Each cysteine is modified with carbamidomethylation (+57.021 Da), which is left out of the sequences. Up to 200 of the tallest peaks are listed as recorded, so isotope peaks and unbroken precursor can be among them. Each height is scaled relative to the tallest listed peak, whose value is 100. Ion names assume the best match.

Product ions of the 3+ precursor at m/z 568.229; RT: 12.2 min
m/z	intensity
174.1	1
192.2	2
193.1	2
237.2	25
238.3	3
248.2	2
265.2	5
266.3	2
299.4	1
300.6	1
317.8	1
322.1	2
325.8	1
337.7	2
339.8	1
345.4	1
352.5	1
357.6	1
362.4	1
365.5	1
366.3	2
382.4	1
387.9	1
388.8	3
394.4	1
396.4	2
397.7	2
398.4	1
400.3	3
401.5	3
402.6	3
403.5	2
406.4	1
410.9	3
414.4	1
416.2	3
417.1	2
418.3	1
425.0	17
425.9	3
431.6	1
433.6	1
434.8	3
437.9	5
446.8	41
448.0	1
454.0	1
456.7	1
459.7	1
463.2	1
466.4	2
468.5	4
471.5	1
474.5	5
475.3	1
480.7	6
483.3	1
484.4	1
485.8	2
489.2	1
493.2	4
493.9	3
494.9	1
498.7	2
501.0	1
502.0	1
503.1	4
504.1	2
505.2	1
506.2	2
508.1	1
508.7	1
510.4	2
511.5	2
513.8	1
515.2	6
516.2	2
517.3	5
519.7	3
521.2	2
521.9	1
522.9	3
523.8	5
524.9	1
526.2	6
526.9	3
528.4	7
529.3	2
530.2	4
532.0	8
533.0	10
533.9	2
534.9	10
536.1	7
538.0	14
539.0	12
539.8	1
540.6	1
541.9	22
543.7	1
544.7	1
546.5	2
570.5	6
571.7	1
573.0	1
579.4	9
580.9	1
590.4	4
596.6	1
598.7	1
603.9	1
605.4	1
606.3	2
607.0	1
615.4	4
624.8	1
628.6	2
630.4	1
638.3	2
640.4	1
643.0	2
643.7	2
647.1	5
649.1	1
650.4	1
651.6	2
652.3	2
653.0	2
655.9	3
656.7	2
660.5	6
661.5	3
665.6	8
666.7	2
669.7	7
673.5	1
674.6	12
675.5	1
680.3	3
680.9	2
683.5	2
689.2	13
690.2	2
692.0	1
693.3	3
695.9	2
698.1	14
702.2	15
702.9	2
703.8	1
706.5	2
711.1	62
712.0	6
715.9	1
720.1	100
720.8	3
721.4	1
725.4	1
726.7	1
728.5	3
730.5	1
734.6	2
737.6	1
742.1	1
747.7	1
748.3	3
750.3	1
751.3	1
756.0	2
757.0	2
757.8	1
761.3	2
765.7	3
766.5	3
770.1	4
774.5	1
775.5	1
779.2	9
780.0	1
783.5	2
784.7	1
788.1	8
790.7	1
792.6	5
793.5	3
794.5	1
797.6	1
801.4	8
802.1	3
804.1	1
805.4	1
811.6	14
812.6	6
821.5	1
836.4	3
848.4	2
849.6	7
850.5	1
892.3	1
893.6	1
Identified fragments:
mz,ion
674.6,y6
811.6,y7 +H
532.0,y9 2+ +VD[+37.9469]
720.1,y12 2+ +TCN
534.9,y13 3+ +Y
265.2,b2 +TY
526.2,b4 +TC
579.4,b9 2+
779.2,b13 2+
711.1,y12-H2O 2+
237.2,a2
446.8,b7 2+ or y11 3+
675.5,y6 M+1
812.6,y7 M+1
Best candidate: TYTCNVDHKPSNTK with a calcium ion in place of two protons (+37.947 Da) (unlocalised) (90%)

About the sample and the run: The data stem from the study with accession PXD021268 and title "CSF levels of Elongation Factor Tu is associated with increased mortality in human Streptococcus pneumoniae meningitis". The sample originates from Homo sapiens. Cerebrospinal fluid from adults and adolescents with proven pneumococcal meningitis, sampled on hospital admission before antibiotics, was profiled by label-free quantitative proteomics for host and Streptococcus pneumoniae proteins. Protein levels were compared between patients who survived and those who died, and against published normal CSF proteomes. The sample: material: cerebrospinal fluid; clinical group: pneumococcal meningitis; time: hospital admission, before antibiotics. Proteins were subjected to digestion with trypsin. MS/MS on LTQ Orbitrap, fragmentation by CID. The fragment scans are low resolution (about ±0.5 m/z).